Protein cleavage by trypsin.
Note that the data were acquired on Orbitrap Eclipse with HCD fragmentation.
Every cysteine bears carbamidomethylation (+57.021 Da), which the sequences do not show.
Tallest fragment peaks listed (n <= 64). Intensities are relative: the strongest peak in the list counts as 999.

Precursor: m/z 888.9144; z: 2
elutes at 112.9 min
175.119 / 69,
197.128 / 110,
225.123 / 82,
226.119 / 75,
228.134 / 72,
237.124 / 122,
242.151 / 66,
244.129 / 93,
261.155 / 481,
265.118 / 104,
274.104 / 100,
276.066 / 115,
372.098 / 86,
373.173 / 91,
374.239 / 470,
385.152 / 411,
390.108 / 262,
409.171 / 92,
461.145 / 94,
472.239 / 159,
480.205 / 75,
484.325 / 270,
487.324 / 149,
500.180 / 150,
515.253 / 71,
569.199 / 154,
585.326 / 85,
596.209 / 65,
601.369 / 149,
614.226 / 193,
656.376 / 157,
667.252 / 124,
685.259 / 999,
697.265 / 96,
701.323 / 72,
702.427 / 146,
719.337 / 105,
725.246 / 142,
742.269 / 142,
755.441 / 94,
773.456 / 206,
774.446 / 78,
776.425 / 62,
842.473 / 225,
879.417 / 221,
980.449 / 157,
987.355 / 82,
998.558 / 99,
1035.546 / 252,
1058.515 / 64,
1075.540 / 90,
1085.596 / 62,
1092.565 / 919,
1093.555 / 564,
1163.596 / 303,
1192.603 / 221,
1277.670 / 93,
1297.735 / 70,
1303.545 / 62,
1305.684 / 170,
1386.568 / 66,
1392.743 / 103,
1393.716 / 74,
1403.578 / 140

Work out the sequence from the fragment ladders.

The 2+ precursor ion, m/z 888.9144, has neutral mass 1775.814 Da.

Here is the y series, read from the C-terminus and starting from water plus a proton (19.018):
y2 261.155: +242.137 = maybe E + L/I, or K + N; order not shown
y3 374.239: +113.084 = L/I
y4 487.324: +113.085 = L/I
y5 601.369: +114.045 = N
y6 702.427: +101.058 = T
y7 773.456: +71.029 = A
y9 1035.546: +262.090 = maybe D + F, or M + M; order not shown
y10 1092.565: +57.019 = G
y11 1163.596: +71.031 = A
Last y ion to MH+: 613.23 = residues left unassigned

b ions, from the N-terminus, starting at a proton (1.007):
b 225.123: +224.116 = residues left unassigned
b 385.152: +160.029 = C(+57.02)
b 500.180: +115.028 = D
b 614.226: +114.046 = N
b 685.259: +71.033 = A
b 742.269: +57.010 = G
b 1403.578: +661.309 = residues left unassigned
Whole peptide (MH+, less water) minus the last b ion: 355.23 = residues left unassigned

Partial sequence: [224.116 Da]CDNAG[262.090 Da]ATNLL[242.137 Da]. Mass does not tell L from I, so L stands for either.

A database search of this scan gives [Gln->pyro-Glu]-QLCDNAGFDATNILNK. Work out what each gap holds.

Gap 224.116 -> [Gln->pyro-Glu]-QL (224.116)
Gap 262.090 -> FD (262.095)
Gap 242.137 -> NK (242.138)
Its calculated mass is 1775.815 Da, and the precursor gives 1775.814.

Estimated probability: 0.99
Interpreted peaks:
- a2, 197.128
- b2, 225.123
- internal NI, 228.134
- y2-NH3, 244.129
- y2, 261.155
- internal CD, 276.066
- y3, 374.239
- b3, 385.152
- internal CDN, 390.108
- internal CDNA, 461.145
- y4, 487.324
- b4, 500.180
- b5-H2O, 596.209
- y5, 601.369
- b5, 614.226
- b6-H2O, 667.252
- b6, 685.259
- y6, 702.427
- b7-NH3, 725.246
- b7, 742.269
- y7-H2O, 755.441
- y7, 773.456
- b9-NH3, 987.355
- y9, 1035.546
- y10-NH3, 1075.540
- y10, 1092.565
- y11, 1163.596
- y12, 1277.670
- b13-NH3, 1386.568
- b13, 1403.578
Looks chimeric with: LEGDMATIQVYEETSGVSVGDPVLR (3+), giving y1 175.119, y4 484.325, y6 656.376, y8 842.473, y10 998.558, b10 1058.515, y11 1085.596